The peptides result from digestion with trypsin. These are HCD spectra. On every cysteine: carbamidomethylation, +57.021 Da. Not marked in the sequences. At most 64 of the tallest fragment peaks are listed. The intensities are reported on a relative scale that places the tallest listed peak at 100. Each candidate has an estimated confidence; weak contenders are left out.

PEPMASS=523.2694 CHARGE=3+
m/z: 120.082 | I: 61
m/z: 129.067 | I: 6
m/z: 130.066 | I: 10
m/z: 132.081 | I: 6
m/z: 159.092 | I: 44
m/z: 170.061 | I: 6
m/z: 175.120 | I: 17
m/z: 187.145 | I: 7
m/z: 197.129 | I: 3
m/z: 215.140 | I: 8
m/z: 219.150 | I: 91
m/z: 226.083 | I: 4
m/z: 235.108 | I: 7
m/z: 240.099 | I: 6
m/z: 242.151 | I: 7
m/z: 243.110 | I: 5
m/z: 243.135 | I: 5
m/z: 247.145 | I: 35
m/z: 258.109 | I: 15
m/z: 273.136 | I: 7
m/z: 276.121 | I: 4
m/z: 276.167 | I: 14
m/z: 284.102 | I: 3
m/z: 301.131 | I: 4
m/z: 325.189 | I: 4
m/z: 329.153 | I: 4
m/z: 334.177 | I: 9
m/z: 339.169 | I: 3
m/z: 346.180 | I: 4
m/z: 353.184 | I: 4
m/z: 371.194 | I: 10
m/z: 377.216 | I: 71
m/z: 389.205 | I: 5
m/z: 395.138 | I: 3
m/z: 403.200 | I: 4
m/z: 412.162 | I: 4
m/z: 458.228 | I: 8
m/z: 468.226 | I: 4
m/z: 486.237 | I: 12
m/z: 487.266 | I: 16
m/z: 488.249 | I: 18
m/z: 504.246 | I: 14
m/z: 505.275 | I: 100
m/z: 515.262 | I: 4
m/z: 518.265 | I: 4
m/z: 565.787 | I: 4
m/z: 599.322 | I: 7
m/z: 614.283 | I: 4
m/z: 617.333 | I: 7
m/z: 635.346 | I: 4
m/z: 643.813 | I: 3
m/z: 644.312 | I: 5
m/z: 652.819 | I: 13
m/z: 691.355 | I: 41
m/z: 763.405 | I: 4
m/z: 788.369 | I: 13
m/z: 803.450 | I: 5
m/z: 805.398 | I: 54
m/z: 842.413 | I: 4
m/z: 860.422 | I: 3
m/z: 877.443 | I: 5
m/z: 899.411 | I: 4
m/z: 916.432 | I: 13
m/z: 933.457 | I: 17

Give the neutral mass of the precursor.
That works out to 1566.786 Da: (m/z − 1.00728) × 3.

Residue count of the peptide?
13 residues.

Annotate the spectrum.
505.275: y4, 219.150: a2, 377.216: y3, 120.082: imm(F), 805.398: y6, 159.092: imm(W), 691.355: y5, 247.145: b2, 488.249: y4-NH3, 933.457: y7, 175.120: y1, 487.266: y4-H2O, 258.109: SST-H2O internal, 276.167: y2, 504.246: b5-H2O, 652.819: y11-NH3 2+, 788.369: y6-NH3, 916.432: y7-NH3, 334.177: b3, 458.228: y7-H2O 2+, 215.140: TL internal, 617.333: b6-H2O, 242.151: LQ internal, 273.136: NW-CO internal, 187.145: TL-CO internal, 235.108: FS internal, 877.443: b8, 389.205: SSTL internal, 243.110: QN internal, 301.131: NW internal, 403.200: y6 2+, 346.180: y5 2+, 276.121: SST internal, 635.346: b6, 565.787: y9-NH3 2+, 763.405: b7, 515.262: y8-NH3 2+, 860.422: b8-NH3, 197.129: TL-H2O internal

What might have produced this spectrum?
VFSSTLQNWQTTR [high, 99%]

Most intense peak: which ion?
Ion: y4. m/z: 505.275. Corresponds to the last 4 residues (QTTR), charge 1+.

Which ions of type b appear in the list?
b2, b3, b6, b7 and b8.

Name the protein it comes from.
Exportin-T (XPOT, O43592), residues 430 to 442.